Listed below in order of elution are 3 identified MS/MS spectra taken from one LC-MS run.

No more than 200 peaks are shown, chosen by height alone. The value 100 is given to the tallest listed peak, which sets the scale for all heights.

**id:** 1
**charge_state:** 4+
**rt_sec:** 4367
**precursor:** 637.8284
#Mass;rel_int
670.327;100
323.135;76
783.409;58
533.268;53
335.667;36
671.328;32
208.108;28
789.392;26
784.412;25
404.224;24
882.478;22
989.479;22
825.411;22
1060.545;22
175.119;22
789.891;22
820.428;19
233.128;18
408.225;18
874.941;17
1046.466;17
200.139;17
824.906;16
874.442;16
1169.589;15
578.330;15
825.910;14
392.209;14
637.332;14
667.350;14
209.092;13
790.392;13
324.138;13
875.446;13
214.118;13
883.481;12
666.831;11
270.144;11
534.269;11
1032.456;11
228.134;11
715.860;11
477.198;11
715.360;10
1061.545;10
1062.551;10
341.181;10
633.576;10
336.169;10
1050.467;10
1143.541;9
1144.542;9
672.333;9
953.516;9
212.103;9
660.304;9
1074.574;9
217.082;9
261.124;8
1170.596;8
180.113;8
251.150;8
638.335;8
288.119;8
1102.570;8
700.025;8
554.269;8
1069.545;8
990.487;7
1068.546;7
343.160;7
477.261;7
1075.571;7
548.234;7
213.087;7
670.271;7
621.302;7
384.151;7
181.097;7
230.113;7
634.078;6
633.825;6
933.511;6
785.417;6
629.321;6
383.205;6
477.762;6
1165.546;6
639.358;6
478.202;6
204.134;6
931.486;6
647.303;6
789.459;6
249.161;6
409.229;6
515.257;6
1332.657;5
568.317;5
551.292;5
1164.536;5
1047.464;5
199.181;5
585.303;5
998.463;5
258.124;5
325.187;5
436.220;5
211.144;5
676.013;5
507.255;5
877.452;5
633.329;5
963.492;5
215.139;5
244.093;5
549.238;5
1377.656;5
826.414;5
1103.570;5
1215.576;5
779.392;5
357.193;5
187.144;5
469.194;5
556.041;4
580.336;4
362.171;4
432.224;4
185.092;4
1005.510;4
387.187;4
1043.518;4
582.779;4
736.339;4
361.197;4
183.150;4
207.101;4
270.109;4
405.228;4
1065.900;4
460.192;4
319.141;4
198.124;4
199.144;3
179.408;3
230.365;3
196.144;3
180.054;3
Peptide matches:
* QPNLADRPNLPYTDAVIHETQR 0.99
Modifications: none
Labelled peaks: y1 = 175.119; y3 = 404.224; y4 = 533.268; y5 = 670.327; y5^2+ = 335.667; y6 = 783.409; y6^2+ = 392.209; y7 = 882.478; y8 = 953.516; y8^2+ = 477.261; y9 = 1068.546; y10 = 1169.589; y10^2+ = 585.303; y11 = 1332.657; y11^2+ = 666.831; y12^2+ = 715.360; y15^2+ = 877.452; y4-H2O = 515.257; y6-H2O^2+ = 383.205; b2-H2O = 208.108; b2-NH3 = 209.092; b3-NH3 = 323.135; b4-NH3 = 436.220; b5-NH3 = 507.255; b6-H2O = 621.302; b9-NH3 = 989.479; b10-NH3 = 1102.570; b10-H2O^2+ = 551.292; b14-H2O^2+ = 789.392; b15-H2O^2+ = 824.906; b17-NH3^2+ = 931.486; a2 = 198.124; p-H2O^4+ = 633.329; p-NH3^4+ = 633.576; internal-LP-CO = 183.150; internal-NL-CO = 200.139; internal-LP = 211.144; internal-PN = 212.103; internal-TD = 217.082; internal-NL = 228.134; internal-TQ = 230.113; internal-PY-CO = 233.128; internal-IH = 251.150; internal-PY = 261.124; internal-TDA-H2O = 270.109; internal-TDA = 288.119; internal-PNL = 325.187; internal-PYT = 362.171; internal-TDAV = 387.187; internal-PYTD = 477.198; internal-PYTDA = 548.234; internal-PYTDAV = 647.303; internal-PNLADR = 667.350; b3-NH3 isotope = 324.138; y5^2+ isotope = 336.169; y3 isotope = 405.228; y8^2+ isotope = 477.762; internal-PYTD isotope = 478.202; y4 isotope = 534.269; internal-PYTDA isotope = 549.238; p-NH3^4+ isotope = 633.825; p-NH3^4+ 2nd isotope = 634.078; y5 isotope = 671.328; y5 2nd isotope = 672.333; y12^2+ isotope = 715.860; y6 isotope = 784.412; y6 2nd isotope = 785.417; b14-H2O^2+ isotope = 789.891; b14-H2O^2+ 2nd isotope = 790.392; b15-H2O^2+ isotope = 825.411; b15-H2O^2+ 2nd isotope = 825.910; b15-H2O^2+ 3rd isotope = 826.414; y7 isotope = 883.481; b9-NH3 isotope = 990.487; y9 isotope = 1069.545; b10-NH3 isotope = 1103.570; y10 isotope = 1170.596

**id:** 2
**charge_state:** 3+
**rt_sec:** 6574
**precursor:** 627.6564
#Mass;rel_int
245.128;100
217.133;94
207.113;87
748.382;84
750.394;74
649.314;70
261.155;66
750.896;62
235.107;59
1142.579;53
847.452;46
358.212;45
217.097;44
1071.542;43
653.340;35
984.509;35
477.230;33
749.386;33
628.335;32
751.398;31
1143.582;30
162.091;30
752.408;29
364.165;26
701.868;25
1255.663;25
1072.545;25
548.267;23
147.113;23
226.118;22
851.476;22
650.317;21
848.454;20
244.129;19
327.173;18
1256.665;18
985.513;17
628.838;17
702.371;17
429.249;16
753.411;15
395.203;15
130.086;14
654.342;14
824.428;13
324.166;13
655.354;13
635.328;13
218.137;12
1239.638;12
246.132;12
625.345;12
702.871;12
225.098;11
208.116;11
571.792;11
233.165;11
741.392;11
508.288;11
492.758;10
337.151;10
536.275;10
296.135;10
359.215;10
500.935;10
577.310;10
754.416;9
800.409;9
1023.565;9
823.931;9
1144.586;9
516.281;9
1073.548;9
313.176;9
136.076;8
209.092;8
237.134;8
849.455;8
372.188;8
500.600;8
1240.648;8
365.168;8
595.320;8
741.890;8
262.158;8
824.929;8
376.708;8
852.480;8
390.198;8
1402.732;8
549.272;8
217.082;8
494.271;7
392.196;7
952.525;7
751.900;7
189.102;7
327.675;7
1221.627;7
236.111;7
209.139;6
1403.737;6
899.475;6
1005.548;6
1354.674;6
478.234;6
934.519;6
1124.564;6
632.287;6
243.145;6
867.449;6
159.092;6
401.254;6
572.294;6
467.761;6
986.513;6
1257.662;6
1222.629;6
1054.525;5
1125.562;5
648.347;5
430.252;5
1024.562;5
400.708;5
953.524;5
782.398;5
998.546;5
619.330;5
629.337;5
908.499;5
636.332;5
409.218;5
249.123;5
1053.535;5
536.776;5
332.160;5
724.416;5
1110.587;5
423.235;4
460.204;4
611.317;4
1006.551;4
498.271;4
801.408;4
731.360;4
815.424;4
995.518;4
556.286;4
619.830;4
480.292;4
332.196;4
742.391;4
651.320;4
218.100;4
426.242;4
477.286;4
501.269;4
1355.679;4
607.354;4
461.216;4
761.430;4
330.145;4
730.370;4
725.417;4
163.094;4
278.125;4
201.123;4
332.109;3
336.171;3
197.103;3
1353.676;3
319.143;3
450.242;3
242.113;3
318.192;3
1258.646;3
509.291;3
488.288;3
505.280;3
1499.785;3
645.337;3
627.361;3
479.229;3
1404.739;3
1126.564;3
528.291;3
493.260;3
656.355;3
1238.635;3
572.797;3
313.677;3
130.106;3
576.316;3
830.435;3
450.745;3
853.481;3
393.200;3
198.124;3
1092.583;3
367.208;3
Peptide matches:
* FSFPFLASHVVTASENK 0.99
Modifications: none
Labelled peaks: y1 = 147.113; y2 = 261.155; y3 = 390.198; y4 = 477.230; y5 = 548.267; y6 = 649.314; y7 = 748.382; y8 = 847.452; y9 = 984.509; y9^2+ = 492.758; y10 = 1071.542; y10^2+ = 536.275; y11 = 1142.579; y11^2+ = 571.792; y12 = 1255.663; y13 = 1402.732; y13^2+ = 701.868; y14 = 1499.785; y14^2+ = 750.394; y14^3+ = 500.600; y15^2+ = 823.931; y16^2+ = 867.449; b2 = 235.107; b4 = 479.229; y1-NH3 = 130.086; y2-H2O = 243.145; y2-NH3 = 244.129; y3-H2O = 372.188; y4-NH3 = 460.204; y6-NH3 = 632.287; y7-H2O = 730.370; y7-NH3 = 731.360; y10-H2O = 1053.535; y10-NH3 = 1054.525; y11-H2O = 1124.564; y12-NH3 = 1238.635; y12-H2O^2+ = 619.330; y14-H2O^2+ = 741.392; y15-NH3^2+ = 815.424; b2-H2O = 217.097; b3-H2O = 364.165; b4-H2O = 461.216; a2 = 207.113; internal-SH-CO = 197.103; internal-VT = 201.123; internal-HV-CO = 209.139; internal-SE = 217.082; internal-FP-CO = 217.133; internal-SH = 225.098; internal-HV = 237.134; internal-FP = 245.128; internal-ASH-H2O = 278.125; internal-ASH = 296.135; internal-SHV = 324.166; internal-SFP = 332.160; internal-FLA = 332.196; internal-PFL = 358.212; internal-FPF = 392.196; internal-ASHV = 395.203; internal-LASH = 409.218; internal-SHVV = 423.235; internal-PFLA = 429.249; internal-FPFL = 505.280; internal-PFLAS = 516.281; internal-PFLASH = 653.340; a2 isotope = 208.116; b2-H2O isotope = 218.100; internal-FP-CO isotope = 218.137; b2 isotope = 236.111; internal-FP isotope = 246.132; y2 isotope = 262.158; internal-PFL isotope = 359.215; b3-H2O isotope = 365.168; internal-FPF isotope = 393.200; internal-PFLA isotope = 430.252; y4 isotope = 478.234; y9^2+ isotope = 493.260; y14^3+ isotope = 500.935; y14^3+ 2nd isotope = 501.269; y10^2+ isotope = 536.776; y5 isotope = 549.272; y11^2+ isotope = 572.294; y11^2+ 2nd isotope = 572.797; y12-H2O^2+ isotope = 619.830; y6 isotope = 650.317; y6 2nd isotope = 651.320; internal-PFLASH isotope = 654.342; y13^2+ isotope = 702.371; y13^2+ 2nd isotope = 702.871; y14-H2O^2+ isotope = 741.890; y14-H2O^2+ 2nd isotope = 742.391; y7 isotope = 749.386; y14^2+ isotope = 750.896; y14^2+ 2nd isotope = 751.398; y14^2+ 3rd isotope = 751.900; y15^2+ isotope = 824.428; y15^2+ 2nd isotope = 824.929; y8 isotope = 848.454; y8 2nd isotope = 849.455; y9 isotope = 985.513; y9 2nd isotope = 986.513; y10 isotope = 1072.545; y10 2nd isotope = 1073.548; y11-H2O isotope = 1125.562; y11-H2O 2nd isotope = 1126.564; y11 isotope = 1143.582; y11 2nd isotope = 1144.586; y12 isotope = 1256.665; y12 2nd isotope = 1257.662; y13 isotope = 1403.737; y13 2nd isotope = 1404.739

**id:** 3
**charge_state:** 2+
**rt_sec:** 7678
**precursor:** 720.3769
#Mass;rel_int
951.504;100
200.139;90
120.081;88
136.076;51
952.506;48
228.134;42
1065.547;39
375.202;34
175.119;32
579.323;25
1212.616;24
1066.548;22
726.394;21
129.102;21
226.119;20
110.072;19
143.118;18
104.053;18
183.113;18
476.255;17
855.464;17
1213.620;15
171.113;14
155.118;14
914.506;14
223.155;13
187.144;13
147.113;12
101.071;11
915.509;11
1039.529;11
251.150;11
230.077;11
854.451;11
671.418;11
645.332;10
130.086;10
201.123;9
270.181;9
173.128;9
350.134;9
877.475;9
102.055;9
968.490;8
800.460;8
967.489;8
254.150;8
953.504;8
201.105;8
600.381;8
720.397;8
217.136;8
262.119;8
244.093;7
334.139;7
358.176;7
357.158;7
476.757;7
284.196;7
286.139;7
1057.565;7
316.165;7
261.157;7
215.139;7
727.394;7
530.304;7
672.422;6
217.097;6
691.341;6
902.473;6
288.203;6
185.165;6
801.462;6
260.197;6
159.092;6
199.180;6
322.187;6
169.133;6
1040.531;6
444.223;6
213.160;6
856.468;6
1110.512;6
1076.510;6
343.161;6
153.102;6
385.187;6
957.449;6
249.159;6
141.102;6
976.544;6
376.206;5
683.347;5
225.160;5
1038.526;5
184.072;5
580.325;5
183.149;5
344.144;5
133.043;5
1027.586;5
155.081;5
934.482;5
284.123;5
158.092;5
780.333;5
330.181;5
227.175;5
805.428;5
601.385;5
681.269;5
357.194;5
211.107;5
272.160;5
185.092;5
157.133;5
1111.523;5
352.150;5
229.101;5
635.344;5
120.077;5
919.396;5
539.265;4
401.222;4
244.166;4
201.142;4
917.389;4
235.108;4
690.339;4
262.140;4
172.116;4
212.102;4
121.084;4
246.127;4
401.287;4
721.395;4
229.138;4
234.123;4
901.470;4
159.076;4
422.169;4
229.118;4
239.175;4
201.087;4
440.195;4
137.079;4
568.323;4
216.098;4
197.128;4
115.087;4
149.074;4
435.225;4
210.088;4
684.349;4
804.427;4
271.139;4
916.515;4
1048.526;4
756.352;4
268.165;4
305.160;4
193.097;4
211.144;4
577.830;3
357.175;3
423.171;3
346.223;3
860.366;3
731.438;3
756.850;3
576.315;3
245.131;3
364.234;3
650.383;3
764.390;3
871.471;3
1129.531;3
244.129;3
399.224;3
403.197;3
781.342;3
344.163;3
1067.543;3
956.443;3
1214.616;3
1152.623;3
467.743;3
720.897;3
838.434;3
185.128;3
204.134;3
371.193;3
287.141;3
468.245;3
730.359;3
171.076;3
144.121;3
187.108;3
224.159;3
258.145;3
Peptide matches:
* NLFNPQFGSIFR 0.99
Modifications: none
Labelled peaks: y1 = 175.119; y2 = 322.187; y5 = 579.323; y6 = 726.394; y7 = 854.451; y8 = 951.504; y8^2+ = 476.255; y9 = 1065.547; y10 = 1212.616; b2 = 228.134; b3 = 375.202; y1-NH3 = 158.092; y2-NH3 = 305.160; y8-NH3 = 934.482; y8-NH3^2+ = 467.743; y9-NH3 = 1048.526; b2-NH3 = 211.107; b3-H2O = 357.194; b3-NH3 = 358.176; a2 = 200.139; internal-SI-CO = 173.128; internal-SI-H2O = 183.113; internal-SI = 201.123; internal-NP = 212.102; internal-PQ = 226.119; internal-FN-CO = 234.123; internal-GSI = 258.145; internal-LF = 261.157; internal-FN = 262.119; Imm-Q = 101.071; Imm-F = 120.081; Imm-F isotope = 121.084; b2 isotope = 229.138; b3 isotope = 376.206; y8-NH3^2+ isotope = 468.245; y8^2+ isotope = 476.757; y5 isotope = 580.325; y6 isotope = 727.394; y8 isotope = 952.506; y8 2nd isotope = 953.504; y9 isotope = 1066.548; y9 2nd isotope = 1067.543; y10 isotope = 1213.620; y10 2nd isotope = 1214.616

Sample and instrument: The sample under study is from Dicentrarchus labrax. Conditions of this sample: material: liver; time: 85 days of feeding. Protein digestion was performed with trypsin. Instrument: Q Exactive.